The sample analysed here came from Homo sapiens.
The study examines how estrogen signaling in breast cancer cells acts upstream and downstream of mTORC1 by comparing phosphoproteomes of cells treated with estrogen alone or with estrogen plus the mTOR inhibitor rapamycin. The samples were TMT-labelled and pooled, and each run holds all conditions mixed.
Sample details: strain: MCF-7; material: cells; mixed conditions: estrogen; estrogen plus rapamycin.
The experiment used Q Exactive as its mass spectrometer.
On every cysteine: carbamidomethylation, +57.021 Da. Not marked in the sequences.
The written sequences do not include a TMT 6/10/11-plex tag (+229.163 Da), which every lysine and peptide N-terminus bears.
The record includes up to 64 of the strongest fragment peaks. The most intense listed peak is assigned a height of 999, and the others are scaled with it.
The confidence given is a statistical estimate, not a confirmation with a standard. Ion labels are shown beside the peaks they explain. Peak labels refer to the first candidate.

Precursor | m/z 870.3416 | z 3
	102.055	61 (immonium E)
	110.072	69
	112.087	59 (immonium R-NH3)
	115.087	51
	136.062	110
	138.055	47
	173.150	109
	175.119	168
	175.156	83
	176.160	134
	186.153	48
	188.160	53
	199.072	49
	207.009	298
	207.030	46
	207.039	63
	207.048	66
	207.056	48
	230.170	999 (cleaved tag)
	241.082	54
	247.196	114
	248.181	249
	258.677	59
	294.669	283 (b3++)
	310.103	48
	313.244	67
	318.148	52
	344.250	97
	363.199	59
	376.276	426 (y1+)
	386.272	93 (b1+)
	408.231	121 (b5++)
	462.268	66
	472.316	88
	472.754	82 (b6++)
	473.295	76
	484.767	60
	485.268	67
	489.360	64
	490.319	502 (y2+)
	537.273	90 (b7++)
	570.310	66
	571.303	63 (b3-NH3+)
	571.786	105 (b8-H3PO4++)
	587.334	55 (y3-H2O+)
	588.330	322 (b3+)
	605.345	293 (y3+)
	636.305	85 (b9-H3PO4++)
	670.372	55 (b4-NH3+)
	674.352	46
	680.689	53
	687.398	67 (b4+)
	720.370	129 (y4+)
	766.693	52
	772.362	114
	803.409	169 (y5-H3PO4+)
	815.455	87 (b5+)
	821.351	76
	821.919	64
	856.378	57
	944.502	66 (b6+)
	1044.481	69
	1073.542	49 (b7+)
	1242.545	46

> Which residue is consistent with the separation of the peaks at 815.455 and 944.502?
The gap equals 129.047 and corresponds to glutamate (E), which has a residue mass of 129.043.

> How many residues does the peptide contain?
Residue count: 17.

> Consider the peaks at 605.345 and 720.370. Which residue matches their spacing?
The two peaks differ by 115.025; this matches aspartate (D), residue mass 115.027.

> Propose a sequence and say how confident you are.
1) RSDVQEES[+79.9663]EGS[+79.9663]DT[+79.9663]DDNK [very high, 99%]

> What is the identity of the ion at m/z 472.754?
m/z 472.754 = b6++; the first 6 residues (RSDVQE), charge 2+.